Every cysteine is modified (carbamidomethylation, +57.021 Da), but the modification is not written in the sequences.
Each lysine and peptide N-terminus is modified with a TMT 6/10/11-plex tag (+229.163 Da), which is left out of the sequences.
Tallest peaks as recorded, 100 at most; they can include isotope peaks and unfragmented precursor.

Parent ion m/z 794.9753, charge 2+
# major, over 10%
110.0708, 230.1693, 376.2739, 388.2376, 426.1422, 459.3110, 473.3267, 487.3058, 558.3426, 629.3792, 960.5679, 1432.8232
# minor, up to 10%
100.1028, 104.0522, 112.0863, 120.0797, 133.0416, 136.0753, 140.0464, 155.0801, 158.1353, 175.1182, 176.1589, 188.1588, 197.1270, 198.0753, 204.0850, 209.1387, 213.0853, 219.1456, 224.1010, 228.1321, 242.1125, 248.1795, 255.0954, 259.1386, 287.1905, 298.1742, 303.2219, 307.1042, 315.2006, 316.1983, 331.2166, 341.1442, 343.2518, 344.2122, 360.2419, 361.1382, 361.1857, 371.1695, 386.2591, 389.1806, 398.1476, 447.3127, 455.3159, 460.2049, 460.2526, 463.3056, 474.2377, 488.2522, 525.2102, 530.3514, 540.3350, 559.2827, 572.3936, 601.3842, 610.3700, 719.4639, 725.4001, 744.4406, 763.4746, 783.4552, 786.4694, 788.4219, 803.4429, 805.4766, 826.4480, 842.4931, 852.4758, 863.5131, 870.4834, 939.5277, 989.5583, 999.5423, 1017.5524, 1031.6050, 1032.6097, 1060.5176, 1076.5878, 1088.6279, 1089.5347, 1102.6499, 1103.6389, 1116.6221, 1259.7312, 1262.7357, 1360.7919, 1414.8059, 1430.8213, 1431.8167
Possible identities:
1) TGVAAPGSFVPK | 99%
Mods: only the fixed ones
Theoretical neutral mass: 1587.9390 Da
Mass error: -1.9 ppm
Share of listed intensity explained: 67%
Backbone bonds with an ion: 11 of 11
Precursor neutral mass: 1587.936 Da
Residues the ladder does not order: none
Ion assignments: y1+ (376.27); y2+ (473.33); y3+ (572.39); y4+ (719.46); y6+ (863.51); y7+ (960.57); y8+ (1031.61); y9+ (1102.65); b1+ (331.22); b2+ (388.24); b3+ (487.31); b4+ (558.34); b5+ (629.38); b7+ (783.46); b8+ (870.48); b9+ (1017.55); b10+ (1116.62); y2-H2O+ (455.32); b4-H2O+ (540.34); b8-H2O+ (852.48); b9-H2O+ (999.54); a1+ (303.22); a2+ (360.24); a3+ (459.31); a4+ (530.35); a5+ (601.38); a8+ (842.49); a9+ (989.56); a10+ (1088.63); internal PG (155.08); internal VP (197.13); internal PGS-H2O (224.10); internal GVA (228.13); internal PGS (242.11); internal PGSF (389.18); internal PGSFV (488.25); immonium F (120.08); tag ion (230.17)

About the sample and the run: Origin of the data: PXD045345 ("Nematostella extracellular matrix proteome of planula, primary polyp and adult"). The biological source of the sample is Nematostella vectensis. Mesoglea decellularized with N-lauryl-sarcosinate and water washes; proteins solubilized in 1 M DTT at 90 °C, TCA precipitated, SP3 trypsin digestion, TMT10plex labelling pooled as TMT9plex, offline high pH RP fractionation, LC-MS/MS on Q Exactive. Sample conditions: material: decellularized mesoglea (extracellular matrix). Proteolytic enzyme: trypsin. Spectra from Q Exactive.